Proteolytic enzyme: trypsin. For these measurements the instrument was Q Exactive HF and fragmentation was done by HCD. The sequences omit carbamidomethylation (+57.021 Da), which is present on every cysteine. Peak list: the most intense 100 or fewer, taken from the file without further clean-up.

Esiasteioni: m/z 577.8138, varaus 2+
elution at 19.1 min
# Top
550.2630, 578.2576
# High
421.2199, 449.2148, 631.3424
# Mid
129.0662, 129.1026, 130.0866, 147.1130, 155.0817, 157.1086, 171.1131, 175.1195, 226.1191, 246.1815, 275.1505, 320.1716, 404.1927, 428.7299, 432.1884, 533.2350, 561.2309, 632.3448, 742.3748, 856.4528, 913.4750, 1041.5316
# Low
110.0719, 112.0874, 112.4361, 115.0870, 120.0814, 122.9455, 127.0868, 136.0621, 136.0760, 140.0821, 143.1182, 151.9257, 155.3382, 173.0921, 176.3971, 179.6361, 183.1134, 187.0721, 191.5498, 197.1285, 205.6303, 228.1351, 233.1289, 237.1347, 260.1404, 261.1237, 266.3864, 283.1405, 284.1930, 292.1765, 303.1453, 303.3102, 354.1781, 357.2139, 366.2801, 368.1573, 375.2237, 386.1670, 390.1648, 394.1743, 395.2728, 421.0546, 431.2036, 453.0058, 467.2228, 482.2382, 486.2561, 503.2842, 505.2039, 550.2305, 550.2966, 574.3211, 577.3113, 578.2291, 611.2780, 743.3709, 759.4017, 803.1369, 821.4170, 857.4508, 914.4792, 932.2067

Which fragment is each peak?
147.1130 y1
246.1815 y2
375.2237 y3
503.2842 y4
574.3211 y5
631.3424 y6
759.4017 y7
856.4528 y8
428.7299 y8++
913.4750 y9
1041.5316 y11
171.1131 b2
129.1026 y1-H2O
130.0866 y1-NH3
357.2139 y3-H2O
486.2561 y4-NH3
742.3748 y7-NH3
143.1182 a2
226.1191 internal-AGP
283.1405 internal-GPQ
354.1781 internal-AGPQ
386.1670 internal-GAQE
482.2382 internal-PQGAQ
611.2780 internal-PQGAQE
632.3448 y6 isotope
857.4508 y8 isotope
914.4792 y9 isotope

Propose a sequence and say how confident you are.
LGAGPQGAQEVK - near certain

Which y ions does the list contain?
y1, y2, y3, y4, y5, y6, y7, y8, y9 and y11.